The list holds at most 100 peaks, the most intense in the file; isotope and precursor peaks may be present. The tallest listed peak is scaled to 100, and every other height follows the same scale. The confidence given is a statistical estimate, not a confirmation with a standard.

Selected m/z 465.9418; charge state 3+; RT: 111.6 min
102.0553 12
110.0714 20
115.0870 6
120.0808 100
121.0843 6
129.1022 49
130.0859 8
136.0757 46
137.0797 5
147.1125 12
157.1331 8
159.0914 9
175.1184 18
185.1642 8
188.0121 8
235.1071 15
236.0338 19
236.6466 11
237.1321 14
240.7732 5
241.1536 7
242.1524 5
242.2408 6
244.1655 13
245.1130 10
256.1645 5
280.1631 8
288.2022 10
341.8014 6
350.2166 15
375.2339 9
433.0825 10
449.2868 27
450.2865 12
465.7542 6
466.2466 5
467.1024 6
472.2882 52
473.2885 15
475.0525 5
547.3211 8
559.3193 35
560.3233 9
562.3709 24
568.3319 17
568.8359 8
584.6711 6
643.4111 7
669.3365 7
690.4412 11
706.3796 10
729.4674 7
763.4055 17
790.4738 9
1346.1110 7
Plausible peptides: {"HVLVLAGFSPSLR": 0.99}
Error: +0.1 ppm
Matched intensity: 54%
Cleavages seen: 11 of 12
Observed mass: 1394.804 Da
Residues the ladder does not order: H1-V2
Assignments: immonium H (110.0714) | immonium F (120.0808) | immonium F M+1 (121.0843) | y1 (175.1184) | internal-FS (235.1071) | y4++ (236.6466) | b2 (237.1321) | y5++ (280.1631) | y2 (288.2022) | b3 (350.2166) | y3 (375.2339) | b4 (449.2868) | b4 M+1 (450.2865) | y4 (472.2882) | y4 M+1 (473.2885) | y5 (559.3193) | y5 M+1 (560.3233) | b5 (562.3709) | y6 (706.3796) | y7 (763.4055)

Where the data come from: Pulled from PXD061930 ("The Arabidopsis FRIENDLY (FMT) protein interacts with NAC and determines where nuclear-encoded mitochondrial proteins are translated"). Sample source (organism): Arabidopsis thaliana. Conditions of this sample: material: seedlings; time: 8 days growth, 6 h biotin labelling; medium: liquid medium; extract: streptavidin-purified biotinylated proteins, on-bead trypsin digest. Digestion enzyme: trypsin. Mass spectrometer: Q Exactive Plus.